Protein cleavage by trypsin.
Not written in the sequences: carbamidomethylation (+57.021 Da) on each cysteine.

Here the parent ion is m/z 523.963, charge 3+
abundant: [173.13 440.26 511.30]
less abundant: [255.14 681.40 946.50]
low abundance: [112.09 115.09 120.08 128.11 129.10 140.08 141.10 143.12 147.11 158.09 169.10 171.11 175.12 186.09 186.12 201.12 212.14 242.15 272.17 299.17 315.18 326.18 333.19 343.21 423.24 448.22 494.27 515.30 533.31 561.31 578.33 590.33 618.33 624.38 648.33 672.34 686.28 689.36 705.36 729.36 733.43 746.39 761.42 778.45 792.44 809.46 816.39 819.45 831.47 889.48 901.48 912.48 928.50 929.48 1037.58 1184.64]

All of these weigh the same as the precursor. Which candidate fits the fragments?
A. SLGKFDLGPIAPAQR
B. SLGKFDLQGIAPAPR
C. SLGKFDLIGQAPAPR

B

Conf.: confident, 99%
Identified fragments:
112.09	imm(R-NH3)
120.08	imm(F)
141.10	int. AP-CO
143.12	int. LG-CO
158.09	y1-NH3
169.10	int. AP
171.11	int. LG
173.13	a2
175.12	y1
186.09	int. QG
186.12	int. GK
201.12	b2
242.15	int. LQ
255.14	y2-NH3
272.17	y2
299.17	int. LQG
326.18	y3-NH3
333.19	int. GKF
343.21	y3
423.24	y4-NH3
440.26	y4
448.22	int. GKFD
494.27	y5-NH3
511.30	y5
515.30	b5-H2O
533.31	b5
624.38	y6
648.33	b6
681.40	y7
733.43	a7
761.42	b7
792.44	y8-NH3
809.46	y8
889.48	b8
928.50	b9-H2O
946.50	b9
1037.58	y10
1184.64	y11